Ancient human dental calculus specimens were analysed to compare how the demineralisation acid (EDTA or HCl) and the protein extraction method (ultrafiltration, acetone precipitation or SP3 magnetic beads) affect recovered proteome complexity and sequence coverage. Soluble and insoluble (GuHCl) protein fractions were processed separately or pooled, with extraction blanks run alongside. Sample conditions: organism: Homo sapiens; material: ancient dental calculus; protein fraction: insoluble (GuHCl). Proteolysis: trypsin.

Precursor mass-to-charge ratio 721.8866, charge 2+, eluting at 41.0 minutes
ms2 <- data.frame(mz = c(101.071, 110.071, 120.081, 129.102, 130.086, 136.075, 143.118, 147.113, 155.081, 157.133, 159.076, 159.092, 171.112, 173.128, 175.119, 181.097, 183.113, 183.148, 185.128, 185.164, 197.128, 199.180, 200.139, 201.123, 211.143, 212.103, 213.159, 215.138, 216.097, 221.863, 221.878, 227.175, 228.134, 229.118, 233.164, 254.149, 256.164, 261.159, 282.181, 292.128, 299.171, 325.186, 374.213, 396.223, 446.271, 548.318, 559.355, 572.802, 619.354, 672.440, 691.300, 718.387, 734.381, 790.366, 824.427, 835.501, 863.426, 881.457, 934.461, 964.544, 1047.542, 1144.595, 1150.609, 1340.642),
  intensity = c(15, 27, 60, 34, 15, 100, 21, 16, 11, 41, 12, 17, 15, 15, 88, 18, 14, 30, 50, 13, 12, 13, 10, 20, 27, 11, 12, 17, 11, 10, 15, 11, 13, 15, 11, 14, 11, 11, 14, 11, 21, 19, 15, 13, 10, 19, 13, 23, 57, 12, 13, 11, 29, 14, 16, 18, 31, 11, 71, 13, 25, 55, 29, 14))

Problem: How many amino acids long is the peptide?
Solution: A total of 13 residues.

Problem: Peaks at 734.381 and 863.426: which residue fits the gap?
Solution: The peaks are 129.045 apart, matching glutamate (E) with residue mass 129.043.

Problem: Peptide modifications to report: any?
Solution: Modifications to report: none.

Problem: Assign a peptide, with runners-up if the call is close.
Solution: LANPLAEDAPYLR, probability 0.99

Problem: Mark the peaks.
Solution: 175.119 y1, 548.318 y4, 619.354 y5, 734.381 y6, 863.426 y7, 934.461 y8, 1047.542 y9, 1144.595 y10, 572.802 y10^2, 185.128 b2, 299.171 b3, 396.223 b4, 157.133 a2, 183.148 PL-CO internal, 211.143 PL internal, 212.103 NP internal, 282.181 PLA internal, 325.186 NPL internal, 136.075 immonium Y

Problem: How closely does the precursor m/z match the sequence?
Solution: Calculated m/z 721.8855 implies an error of +1.5 ppm.